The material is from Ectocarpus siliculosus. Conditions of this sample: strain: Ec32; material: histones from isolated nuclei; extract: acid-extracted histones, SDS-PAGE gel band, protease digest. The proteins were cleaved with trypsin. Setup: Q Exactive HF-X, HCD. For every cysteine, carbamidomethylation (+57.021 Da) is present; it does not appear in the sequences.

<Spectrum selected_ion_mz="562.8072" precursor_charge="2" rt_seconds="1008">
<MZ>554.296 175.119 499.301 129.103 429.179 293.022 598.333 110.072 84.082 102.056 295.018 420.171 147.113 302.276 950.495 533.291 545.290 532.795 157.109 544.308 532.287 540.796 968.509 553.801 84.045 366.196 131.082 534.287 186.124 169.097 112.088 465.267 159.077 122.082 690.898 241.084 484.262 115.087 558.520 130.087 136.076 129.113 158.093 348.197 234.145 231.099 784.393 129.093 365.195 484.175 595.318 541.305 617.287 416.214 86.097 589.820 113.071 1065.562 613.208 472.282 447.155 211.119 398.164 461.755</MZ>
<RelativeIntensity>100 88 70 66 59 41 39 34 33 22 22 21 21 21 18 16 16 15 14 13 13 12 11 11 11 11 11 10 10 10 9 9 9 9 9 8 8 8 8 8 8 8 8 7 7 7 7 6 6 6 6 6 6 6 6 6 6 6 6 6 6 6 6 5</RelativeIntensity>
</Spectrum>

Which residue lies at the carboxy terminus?
Arginine (R)

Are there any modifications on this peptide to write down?
No.

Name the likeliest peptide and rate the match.
1. RAIYHATHR (0.90)

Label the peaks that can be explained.
175.119 = y1 +R | 484.262 = y4 +ATH | 784.393 = y6 +YH | 968.509 = y8 +AI | 950.495 = b8 | 157.109 = y1-18 | 158.093 = y1-17 | 211.119 = b2-17 | 129.113 = a1 | 553.801 = precursor-18^2 | 554.296 = precursor-17^2 | 86.097 = imm L/I | 110.072 = imm H | 112.088 = imm R-17 | 136.076 = imm Y

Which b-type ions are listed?
b8.

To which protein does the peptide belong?
proteasome endopeptidase complex (Esi_0028_0142, D8LK43), residues 226 to 234.